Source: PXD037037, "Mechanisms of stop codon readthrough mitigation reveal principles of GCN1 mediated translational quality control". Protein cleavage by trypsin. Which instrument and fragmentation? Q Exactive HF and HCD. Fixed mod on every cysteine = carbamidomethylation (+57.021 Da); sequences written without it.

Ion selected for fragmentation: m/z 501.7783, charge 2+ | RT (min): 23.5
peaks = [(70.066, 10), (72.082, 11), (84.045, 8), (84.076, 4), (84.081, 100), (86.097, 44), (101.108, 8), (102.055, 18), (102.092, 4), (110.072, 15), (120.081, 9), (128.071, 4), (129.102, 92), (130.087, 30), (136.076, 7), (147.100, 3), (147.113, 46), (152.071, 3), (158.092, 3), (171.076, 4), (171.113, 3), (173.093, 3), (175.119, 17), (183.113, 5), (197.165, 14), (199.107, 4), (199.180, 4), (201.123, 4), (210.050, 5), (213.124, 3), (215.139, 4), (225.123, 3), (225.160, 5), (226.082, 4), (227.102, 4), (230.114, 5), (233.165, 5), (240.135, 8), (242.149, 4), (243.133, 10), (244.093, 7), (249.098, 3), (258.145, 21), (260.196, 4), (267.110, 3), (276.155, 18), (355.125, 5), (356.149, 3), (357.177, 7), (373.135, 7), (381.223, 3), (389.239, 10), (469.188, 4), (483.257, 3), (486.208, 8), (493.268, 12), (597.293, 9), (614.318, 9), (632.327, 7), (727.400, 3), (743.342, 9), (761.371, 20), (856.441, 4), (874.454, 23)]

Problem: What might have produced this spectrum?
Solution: KLENELEK, 99%

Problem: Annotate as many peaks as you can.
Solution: 147.113 is y1; 276.155 is y2; 389.239 is y3; 632.327 is y5; 761.371 is y6; 874.454 is y7; 614.318 is b5; 727.400 is b6; 856.441 is b7; 129.102 is y1-H2O; 130.087 is y1-NH3; 258.145 is y2-H2O; 225.160 is b2-NH3; 597.293 is b5-NH3; 101.108 is a1; 493.268 is parent-NH3^2+; 355.125 is internal ENE-H2O; 357.177 is internal LEN; 373.135 is internal ENE; 84.045 is Imm-E-H2O; 84.081 is Imm-K-NH3; 86.097 is Imm-L/I; 102.055 is Imm-E

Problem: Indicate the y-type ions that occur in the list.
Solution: y1, y2, y3, y5, y6 and y7.

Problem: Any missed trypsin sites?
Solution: 1, located after K1.

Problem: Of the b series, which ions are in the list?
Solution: b5, b6 and b7.

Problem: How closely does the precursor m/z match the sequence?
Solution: The calculated m/z is 501.7769, so the error is +2.7 ppm.